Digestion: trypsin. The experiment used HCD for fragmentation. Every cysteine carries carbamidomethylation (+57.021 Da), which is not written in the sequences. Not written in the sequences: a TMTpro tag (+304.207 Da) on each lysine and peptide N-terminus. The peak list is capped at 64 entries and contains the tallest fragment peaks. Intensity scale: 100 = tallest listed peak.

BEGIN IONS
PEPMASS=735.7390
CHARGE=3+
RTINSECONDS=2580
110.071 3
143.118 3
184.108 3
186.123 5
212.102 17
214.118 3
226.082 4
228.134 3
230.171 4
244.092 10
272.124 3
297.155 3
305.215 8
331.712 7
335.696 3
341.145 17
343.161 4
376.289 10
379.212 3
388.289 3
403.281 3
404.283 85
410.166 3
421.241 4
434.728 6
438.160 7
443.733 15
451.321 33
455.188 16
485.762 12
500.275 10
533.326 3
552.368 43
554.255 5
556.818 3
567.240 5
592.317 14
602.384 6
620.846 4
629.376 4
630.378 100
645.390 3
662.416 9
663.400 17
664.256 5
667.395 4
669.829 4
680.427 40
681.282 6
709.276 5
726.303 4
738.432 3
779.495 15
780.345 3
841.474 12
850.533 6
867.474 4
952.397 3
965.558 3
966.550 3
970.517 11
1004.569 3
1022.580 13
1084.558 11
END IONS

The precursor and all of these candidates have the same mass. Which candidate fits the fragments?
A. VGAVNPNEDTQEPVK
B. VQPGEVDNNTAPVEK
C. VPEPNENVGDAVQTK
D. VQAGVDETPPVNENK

The answer is C, VPEPNENVGDAVQTK.

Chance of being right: 99%
Peak annotations: 630.378 b3 | 404.283 b1 | 552.368 y2 | 680.427 y3 | 451.321 y1 | 341.145 EPN internal | 212.102 PN internal | 663.400 y3-NH3 | 455.188 PNEN internal | 779.495 y4 | 1022.580 y7 | 841.474 b5 | 970.517 b6 | 1084.558 b7 | 376.289 a1 | 244.092 NE internal | 662.416 y3-H2O | 305.215 whole tag | 331.712 y3-H2O(2+) | 681.282 PEPNEN internal | 602.384 a3 | 850.533 y5 | 554.255 PNENV internal | 186.123 NV-CO internal | 567.240 PEPNE internal | 343.161 ENV internal | 226.082 NE-H2O internal | 272.124 VGD internal | 965.558 y6 | 214.118 NV internal | 184.108 PN-CO internal | 1004.569 y7-H2O | 228.134 VQ internal